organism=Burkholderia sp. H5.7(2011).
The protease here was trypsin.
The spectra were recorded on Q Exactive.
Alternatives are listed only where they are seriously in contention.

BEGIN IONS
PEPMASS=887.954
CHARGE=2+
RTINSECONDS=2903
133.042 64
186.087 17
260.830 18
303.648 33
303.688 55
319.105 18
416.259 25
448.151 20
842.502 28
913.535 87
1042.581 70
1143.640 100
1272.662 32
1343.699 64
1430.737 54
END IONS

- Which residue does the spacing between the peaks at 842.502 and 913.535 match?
  Delta = 71.033; match: alanine (A) (residue mass 71.037).

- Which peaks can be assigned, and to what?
  416.26 y4
842.50 y8
913.54 y9 +A
1042.58 y10 +E
1143.64 y11 +T
1272.66 y12 +E
1343.70 y13 +A
1430.74 y14 +S
319.11 internal-AC(cam)S
133.04 immonium C(cam)

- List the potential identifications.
  LAC(cam)SAETEAALLEAVAR - high

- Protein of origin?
  Cell division protein ZapA (DM43_5277, A0A095EW07, Burkholderia cepacia), residues 17 to 33; it is shared, with other genes numbering 3.

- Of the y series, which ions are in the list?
  y4, y8, y9, y10, y11, y12, y13 and y14.

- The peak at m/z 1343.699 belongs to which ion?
  m/z 1343.699 is assigned as y13, that is, the last 13 residues (AETEAALLEAVAR), charge 1+.